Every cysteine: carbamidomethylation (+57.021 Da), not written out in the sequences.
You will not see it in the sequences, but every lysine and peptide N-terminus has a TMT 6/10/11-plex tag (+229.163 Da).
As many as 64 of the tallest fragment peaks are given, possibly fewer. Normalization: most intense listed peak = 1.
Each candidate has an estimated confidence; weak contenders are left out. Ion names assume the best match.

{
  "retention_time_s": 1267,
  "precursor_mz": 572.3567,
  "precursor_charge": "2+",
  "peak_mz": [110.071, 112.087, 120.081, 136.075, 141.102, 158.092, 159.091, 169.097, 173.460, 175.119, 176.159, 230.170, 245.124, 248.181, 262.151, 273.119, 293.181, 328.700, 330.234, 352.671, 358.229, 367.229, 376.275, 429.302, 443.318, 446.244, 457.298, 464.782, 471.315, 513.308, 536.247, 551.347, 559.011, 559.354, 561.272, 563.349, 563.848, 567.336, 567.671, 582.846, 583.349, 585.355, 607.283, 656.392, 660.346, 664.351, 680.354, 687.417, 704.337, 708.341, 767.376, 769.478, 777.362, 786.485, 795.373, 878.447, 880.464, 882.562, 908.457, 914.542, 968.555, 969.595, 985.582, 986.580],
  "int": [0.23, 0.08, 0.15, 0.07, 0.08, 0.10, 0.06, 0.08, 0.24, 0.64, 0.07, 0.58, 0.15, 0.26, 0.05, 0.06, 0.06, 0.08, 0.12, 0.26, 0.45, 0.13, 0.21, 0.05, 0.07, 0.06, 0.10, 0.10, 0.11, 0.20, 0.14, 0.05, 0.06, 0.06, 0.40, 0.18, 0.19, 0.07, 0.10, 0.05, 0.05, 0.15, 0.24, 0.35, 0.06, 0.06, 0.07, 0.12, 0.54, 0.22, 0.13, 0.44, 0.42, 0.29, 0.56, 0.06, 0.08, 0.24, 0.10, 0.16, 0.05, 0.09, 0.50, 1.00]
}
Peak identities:
175.119  y1
262.151  y2
559.354  y5
687.417  y6
786.485  y7
358.229  b1
457.298  b2
585.355  b3
656.392  b4
769.478  b5
882.562  b6
969.595  b7
158.092  y1-NH3
245.124  y2-NH3
330.234  a1
429.302  a2
563.349  precursor-H2O++
563.848  precursor-NH3++
112.087  R-NH3 immonium
230.170  intact tag
Possible sequences:
1. QVQALLSR	0.99
Monoisotopic mass: 1142.6974 Da; Matched intensity: 36%; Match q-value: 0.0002; Source protein: Rho guanine nucleotide exchange factor 37 (ARHGEF37, A1IGU5); Position in protein: 497-504; Measured neutral mass: 1142.699 Da; Order taken from the database: none

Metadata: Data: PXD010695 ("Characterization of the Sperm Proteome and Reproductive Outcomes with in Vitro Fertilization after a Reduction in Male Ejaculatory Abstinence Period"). Species: Homo sapiens. The study asks why semen from a short ejaculatory abstinence gives better sperm quality and IVF outcomes. Normal men gave a semen sample after 3–7 days of abstinence and a second one after 1–3 hours, and sperm proteomes and protein lysine modifications were compared between the two abstinence periods. Experimental condition: material: sperm from semen; clinical group: normal. Peptides were produced with trypsin as the protease. Mass spectrometer Orbitrap Fusion, fragmentation HCD.